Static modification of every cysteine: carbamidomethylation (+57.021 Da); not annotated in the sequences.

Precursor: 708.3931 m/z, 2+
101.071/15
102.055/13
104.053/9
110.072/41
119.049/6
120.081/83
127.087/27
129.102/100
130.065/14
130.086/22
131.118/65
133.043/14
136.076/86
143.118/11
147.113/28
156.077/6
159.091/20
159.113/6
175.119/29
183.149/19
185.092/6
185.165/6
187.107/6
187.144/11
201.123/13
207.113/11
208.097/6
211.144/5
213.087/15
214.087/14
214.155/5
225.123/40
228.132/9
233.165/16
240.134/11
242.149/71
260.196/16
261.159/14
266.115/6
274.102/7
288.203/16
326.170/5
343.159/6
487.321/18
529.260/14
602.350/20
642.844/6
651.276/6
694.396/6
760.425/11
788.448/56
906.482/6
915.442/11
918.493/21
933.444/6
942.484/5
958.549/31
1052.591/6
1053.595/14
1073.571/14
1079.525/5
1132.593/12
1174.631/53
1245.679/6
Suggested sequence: LQTDGISVDNLLK (prob. 0.99)
Error: +3.5 ppm | Protein match: BTB domain-containing protein (DPMN_001669, A0A9D4MK78) | Location: 93-105 | Taxon: Dreissena polymorpha | Residues whose order the peaks leave open: L1-Q2, G5-I6, S7-V8, N10-L11
Fragment annotation: 101.071 -> imm Q, 129.102 -> y1-H2O, 130.086 -> y1-NH3, 147.113 -> y1, 214.155 -> a2, 225.123 -> b2-NH3, 242.149 -> b2, 260.196 -> y2, 274.102 -> internal TDG, 326.170 -> b3-NH3, 343.159 -> internal DNL, 487.321 -> y4, 602.350 -> y5, 642.844 -> y12-H2O²⁺, 788.448 -> y7, 958.549 -> y9, 1073.571 -> y10, 1174.631 -> y11

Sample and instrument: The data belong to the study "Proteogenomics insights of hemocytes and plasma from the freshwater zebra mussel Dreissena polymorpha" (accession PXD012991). Origin (species): Dreissena polymorpha. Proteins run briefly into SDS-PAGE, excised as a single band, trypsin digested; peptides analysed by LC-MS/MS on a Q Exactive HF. Protease used: trypsin.